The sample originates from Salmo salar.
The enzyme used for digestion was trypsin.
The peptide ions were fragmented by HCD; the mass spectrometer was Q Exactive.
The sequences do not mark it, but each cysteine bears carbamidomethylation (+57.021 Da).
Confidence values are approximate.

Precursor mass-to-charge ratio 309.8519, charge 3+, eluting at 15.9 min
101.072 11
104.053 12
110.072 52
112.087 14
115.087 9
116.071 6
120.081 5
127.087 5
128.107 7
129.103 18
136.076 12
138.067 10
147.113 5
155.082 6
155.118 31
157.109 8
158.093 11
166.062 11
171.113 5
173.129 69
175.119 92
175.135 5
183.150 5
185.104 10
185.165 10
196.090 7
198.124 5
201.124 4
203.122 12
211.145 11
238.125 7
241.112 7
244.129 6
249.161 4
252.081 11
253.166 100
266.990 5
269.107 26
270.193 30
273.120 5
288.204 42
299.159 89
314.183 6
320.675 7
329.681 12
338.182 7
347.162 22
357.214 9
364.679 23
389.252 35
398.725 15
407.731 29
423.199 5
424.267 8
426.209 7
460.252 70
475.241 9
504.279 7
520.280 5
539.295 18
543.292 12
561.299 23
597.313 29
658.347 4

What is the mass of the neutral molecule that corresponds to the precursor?
926.534 Da = 3 × (m/z − 1.00728).

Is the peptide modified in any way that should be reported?
Negative.

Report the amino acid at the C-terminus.
That is arginine (R).

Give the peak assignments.
175.119	y_1
288.204	y_2
389.252	y_3
504.279	y_4
561.299	y_5
658.347	y_6
329.681	y_6^2+
407.731	y_7^2+
270.193	b_2
424.267	b_4
539.295	b_5
320.675	b_6^2+
157.109	y_1-H2O
158.093	y_1-NH3
244.129	y_4-NH3^2+
543.292	y_5-H2O
398.725	y_7-H2O^2+
253.166	b_2-NH3
127.087	b_2-NH3^2+
426.209	int(RPGD)
112.087	R-NH3 immonium

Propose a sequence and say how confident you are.
#1 LRPGDTLR (0.99)

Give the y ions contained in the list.
y1, y2, y3, y4, y5, y6 and y7.

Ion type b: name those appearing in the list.
b2, b4, b5 and b6.

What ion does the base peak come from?
m/z 253.166: b_2-NH3, the first 2 residues (LR), charge 1+ after loss of ammonia.